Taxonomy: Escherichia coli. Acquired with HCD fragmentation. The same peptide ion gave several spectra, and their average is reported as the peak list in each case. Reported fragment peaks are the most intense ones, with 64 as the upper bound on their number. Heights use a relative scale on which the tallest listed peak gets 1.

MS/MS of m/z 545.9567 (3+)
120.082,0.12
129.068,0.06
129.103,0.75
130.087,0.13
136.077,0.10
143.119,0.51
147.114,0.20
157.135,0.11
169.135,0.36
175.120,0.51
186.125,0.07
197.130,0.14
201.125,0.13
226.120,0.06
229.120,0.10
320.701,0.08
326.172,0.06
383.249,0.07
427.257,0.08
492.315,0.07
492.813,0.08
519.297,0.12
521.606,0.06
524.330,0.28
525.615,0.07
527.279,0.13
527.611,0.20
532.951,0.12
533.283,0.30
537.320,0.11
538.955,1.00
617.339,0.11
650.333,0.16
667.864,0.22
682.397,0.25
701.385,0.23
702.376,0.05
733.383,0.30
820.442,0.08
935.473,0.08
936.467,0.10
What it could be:
- AVMTGLKDAVAEM[+15.9949]KR: 99%
Modified residues: oxidation on M13
Formula: C68H122N20O22S2
Bonds covered: 7 of 14
Organism: Escherichia coli
Order taken from the database: A1-V2, G5-K7, A9-V10, A11-K14
Fragment matches: 143.119 a2; 175.120 y1; 617.339 y11^2; 650.333 y5; 667.864 y12^2; 701.385 y13-CH4SO^2; 733.383 y13^2; 820.442 y7; 935.473 y8